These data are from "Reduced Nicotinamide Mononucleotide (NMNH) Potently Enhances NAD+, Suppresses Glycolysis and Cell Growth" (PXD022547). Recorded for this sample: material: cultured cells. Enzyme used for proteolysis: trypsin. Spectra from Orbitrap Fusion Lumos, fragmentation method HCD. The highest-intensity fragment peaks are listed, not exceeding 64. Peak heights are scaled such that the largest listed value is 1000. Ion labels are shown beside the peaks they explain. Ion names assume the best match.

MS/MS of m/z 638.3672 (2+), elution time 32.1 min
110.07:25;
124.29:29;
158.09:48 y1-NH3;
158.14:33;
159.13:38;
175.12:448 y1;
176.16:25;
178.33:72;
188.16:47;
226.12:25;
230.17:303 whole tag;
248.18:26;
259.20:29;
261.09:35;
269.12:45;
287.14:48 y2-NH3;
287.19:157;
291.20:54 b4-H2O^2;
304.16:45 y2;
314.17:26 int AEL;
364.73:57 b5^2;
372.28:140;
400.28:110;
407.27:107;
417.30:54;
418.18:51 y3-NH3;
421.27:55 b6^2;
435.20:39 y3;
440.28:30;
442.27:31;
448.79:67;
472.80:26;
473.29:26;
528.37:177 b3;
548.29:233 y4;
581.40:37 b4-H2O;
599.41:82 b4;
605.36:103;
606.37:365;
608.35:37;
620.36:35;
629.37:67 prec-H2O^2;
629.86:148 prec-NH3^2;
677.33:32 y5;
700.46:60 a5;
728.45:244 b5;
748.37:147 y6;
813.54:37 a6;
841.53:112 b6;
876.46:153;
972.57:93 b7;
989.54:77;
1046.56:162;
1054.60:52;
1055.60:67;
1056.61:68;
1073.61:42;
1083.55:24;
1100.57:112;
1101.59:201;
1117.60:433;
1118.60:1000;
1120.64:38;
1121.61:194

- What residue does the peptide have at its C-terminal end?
  Residue: arginine (R).

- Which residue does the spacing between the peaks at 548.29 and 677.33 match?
  Subtraction gives 129.04, which matches the residue mass of glutamate (E) (129.04).

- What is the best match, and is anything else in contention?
  GLK(tmt)AELMER
How sure: firm, 99%